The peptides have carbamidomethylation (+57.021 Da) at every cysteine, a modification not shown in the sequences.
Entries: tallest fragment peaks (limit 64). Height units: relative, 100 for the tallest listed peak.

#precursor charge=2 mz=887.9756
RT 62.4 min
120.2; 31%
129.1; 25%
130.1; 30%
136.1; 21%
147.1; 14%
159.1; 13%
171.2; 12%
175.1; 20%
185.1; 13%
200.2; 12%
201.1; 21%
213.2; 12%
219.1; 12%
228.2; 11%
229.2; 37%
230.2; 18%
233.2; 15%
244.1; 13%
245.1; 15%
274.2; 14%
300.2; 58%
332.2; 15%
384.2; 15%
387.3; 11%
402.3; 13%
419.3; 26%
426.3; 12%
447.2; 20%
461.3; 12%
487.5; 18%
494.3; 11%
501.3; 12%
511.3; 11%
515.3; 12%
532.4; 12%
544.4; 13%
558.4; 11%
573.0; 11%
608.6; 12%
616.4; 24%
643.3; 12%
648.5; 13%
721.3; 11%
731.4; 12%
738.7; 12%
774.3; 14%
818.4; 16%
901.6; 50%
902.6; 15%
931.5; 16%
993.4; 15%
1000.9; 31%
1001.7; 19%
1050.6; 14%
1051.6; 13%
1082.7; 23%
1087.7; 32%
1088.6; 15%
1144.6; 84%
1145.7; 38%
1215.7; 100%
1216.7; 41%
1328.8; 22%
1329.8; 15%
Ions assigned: 175.1 (y1); 487.5 (y4); 616.4 (y5); 731.4 (y6); 901.6 (y8); 1087.7 (y9); 544.4 (y9 2+); 1144.6 (y10); 573.0 (y10 2+); 1215.7 (y11); 608.6 (y11 2+); 1328.8 (y12); 738.7 (y13 2+); 774.3 (y14 2+); 229.2 (b2); 300.2 (b3); 447.2 (b4); 931.5 (b9); 201.1 (a2); 419.3 (a4); 532.4 (a5); 120.2 (imm F); 159.1 (imm W); 902.6 (y8 isotope); 1088.6 (y9 isotope); 1145.7 (y10 isotope); 1216.7 (y11 isotope); 1329.8 (y12 isotope)
Best match: VEAFIAGWGLDEALKR (secure, 99%)
Mods: none
Formula: C82H127N21O23
Calculated monoisotopic mass: 1773.9414 Da
Precursor error: -2.7 ppm
Matched intensity: 59%
Observed mass: 1773.937 Da
Order taken from the database: V1-E2, A13-K15

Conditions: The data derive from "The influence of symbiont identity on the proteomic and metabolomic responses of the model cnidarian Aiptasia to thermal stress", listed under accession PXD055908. Biological source: Exaiptasia diaphana. The sample: material: host tissue fraction (symbionts removed). Digestion was done with trypsin. Setup: Orbitrap Fusion Lumos, HCD. MS2 resolution: low (0.5 m/z tolerance).